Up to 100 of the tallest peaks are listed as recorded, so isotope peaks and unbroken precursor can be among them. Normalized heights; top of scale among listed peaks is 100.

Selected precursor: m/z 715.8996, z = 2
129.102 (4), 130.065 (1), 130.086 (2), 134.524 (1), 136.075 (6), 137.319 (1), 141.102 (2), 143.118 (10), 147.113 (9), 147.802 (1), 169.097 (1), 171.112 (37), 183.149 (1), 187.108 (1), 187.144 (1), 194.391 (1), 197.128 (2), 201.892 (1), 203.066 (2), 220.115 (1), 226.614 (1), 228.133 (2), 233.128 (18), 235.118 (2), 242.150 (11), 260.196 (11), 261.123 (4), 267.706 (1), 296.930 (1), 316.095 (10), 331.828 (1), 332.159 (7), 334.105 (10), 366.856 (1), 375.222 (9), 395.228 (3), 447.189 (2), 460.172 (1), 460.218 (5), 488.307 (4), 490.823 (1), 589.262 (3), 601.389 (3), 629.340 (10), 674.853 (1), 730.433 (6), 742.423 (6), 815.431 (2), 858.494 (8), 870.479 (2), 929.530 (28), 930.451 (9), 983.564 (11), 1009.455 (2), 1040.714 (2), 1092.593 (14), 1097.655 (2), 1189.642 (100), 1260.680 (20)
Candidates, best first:
#1 VAAPYAQELLDLK | confident, 99%
Modified residues: none
Elemental formula: C66H107N15O20
Calculated monoisotopic mass: 1429.7817 Da
Precursor mass error: +2.1 ppm
Cleavages seen: 11 of 12
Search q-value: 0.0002
Observed mass: 1429.785 Da
Order not fixed by the main ion series: V1-A2
Peak assignments: 129.102 y_1-H2O+, 130.086 y_1-NH3+, 136.075 Imm-Y, 141.102 internal AP-CO, 143.118 a_2+, 147.113 y_1+, 169.097 internal AP, 171.112 b_2+, 233.128 internal PY-CO, 242.150 b_3+, 260.196 y_2+, 261.123 internal PY, 332.159 internal APY, 375.222 y_3+, 460.218 internal PYAQ, 488.307 y_4+, 589.262 internal PYAQE, 601.389 y_5+, 730.433 y_6+, 858.494 y_7+, 929.530 y_8+, 1092.593 y_9+, 1189.642 y_10+, 1260.680 y_11+

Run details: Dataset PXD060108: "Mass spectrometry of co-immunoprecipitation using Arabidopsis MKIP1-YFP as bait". The material is from Arabidopsis thaliana. The sample: strain: Col-0; extract: anti-YFP co-immunoprecipitate. The digestion used trypsin. Acquisition instrument: Q Exactive. Multiply charged fragments may be listed at their singly charged m/z, since the data were charge-deconvoluted.